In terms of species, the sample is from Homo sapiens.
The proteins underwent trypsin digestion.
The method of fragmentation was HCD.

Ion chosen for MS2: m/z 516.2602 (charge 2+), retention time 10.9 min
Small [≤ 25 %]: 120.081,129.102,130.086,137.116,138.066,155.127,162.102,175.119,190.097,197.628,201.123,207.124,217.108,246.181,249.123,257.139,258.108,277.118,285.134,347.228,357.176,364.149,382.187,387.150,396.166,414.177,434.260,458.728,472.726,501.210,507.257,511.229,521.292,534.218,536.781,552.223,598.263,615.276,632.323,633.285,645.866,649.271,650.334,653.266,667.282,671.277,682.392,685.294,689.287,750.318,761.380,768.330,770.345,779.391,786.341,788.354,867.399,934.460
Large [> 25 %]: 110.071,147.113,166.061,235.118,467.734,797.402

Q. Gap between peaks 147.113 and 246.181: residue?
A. A difference of 99.068 is observed; it matches valine (V), residue mass 99.068.

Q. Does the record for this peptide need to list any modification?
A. Modifications to report: none.

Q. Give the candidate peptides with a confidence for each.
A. PHFESSTVK (confidence 99%)

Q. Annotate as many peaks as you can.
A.
235.118: b2
797.402: y7
467.734: y8++
110.071: H immonium
147.113: y1
130.086: y1-NH3
207.124: a2
650.334: y6
129.102: y1-H2O
934.460: y8
521.292: y5
768.330: b7-H2O
246.181: y2
285.134: int HF
786.341: b7
257.139: int HF-CO
382.187: b3
347.228: y3
277.118: int FE
779.391: y7-H2O
511.229: b4
364.149: int FES
598.263: b5
434.260: y4
667.282: b6-H2O
632.323: y6-H2O
458.728: y8-H2O++
507.257: p-H2O++
685.294: b6
217.108: b2-H2O
867.399: b8-H2O
396.166: int HFE-H2O
414.177: int HFE
201.123: int TV
120.081: F immonium
501.210: int HFES
249.123: int FE-CO

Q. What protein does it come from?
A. Band 4.1-like protein 3 (EPB41L3, Q9Y2J2), residues 944 to 952.

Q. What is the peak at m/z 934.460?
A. The annotation at m/z 934.460 is y8, which stands for the last 8 residues (HFESSTVK), charge 1+.